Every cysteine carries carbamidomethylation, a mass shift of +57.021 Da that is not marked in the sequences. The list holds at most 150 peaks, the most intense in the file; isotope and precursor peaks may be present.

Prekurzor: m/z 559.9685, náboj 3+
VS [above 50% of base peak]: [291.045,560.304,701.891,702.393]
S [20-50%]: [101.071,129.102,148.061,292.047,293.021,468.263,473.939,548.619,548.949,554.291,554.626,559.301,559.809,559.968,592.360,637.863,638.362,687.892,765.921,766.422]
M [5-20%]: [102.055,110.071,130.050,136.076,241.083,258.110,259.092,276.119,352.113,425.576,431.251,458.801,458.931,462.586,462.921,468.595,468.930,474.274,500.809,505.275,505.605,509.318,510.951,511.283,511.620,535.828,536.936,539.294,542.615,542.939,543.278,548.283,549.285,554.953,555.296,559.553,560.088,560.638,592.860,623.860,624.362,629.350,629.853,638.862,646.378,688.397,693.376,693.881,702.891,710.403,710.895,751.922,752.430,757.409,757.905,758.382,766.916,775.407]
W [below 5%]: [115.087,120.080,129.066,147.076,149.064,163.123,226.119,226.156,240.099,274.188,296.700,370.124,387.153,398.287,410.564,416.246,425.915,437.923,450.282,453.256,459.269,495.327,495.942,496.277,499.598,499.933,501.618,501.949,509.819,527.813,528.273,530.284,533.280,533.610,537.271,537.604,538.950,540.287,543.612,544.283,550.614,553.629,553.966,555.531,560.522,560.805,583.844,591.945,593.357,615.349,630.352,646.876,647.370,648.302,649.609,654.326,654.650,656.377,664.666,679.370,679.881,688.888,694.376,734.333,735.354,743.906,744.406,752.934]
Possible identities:
1) KLRPPPARTPCQQE (99%)
Molecular formula: C71H120N24O21S
Calculated mass: 1676.8781 Da
Precursor mass error: +3.3 ppm
Share of listed intensity explained: 43%
Protein: Insulin-like growth factor-binding protein 2 (IGFBP2, P18065)
Organism: Homo sapiens
Neutral mass: 1676.884 Da
Order taken from the database: L2-R3, P6-R8, P10-C11
Annotated peaks: immonium Q = 101.071; immonium E = 102.055; y1-H2O = 130.050; y1 = 148.061; y1 13C = 149.064; y2-H2O = 258.110; y2-NH3 = 259.092; y2 = 276.119; b5++ = 296.700; y3-NH3 = 387.153; b3 = 398.287; b8-NH3++ = 450.282; b8++ = 458.801; b9-NH3++ = 500.809; b9++ = 509.318; b9++ 13C = 509.819; parent-H2O+++ = 553.966; parent-NH3+++ = 554.291; parent-NH3+++ 13C = 554.626; parent+++ = 559.968; parent+++ 13C = 560.304; parent+++ 13C2 = 560.638; b11-NH3++ = 629.350; b11-NH3++ 13C = 629.853; b11-NH3++ 13C2 = 630.352; b11++ = 637.863; b11++ 13C = 638.362; b11++ 13C2 = 638.862; b12-NH3++ = 693.376; b12-NH3++ 13C = 693.881; b12-NH3++ 13C2 = 694.376; b12++ = 701.891; b12++ 13C = 702.393; b12++ 13C2 = 702.891; b13-NH3++ = 757.409; b13-NH3++ 13C = 757.905; b13++ = 765.921; b13++ 13C = 766.422; y13++ = 775.407

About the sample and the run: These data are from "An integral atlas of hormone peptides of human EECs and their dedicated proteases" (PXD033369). Organism of origin: Homo sapiens. Sample details: genotype: CPE knockout. No enzymatic digestion preceded the measurement of these peptides. Acquired on Orbitrap Exploris 480.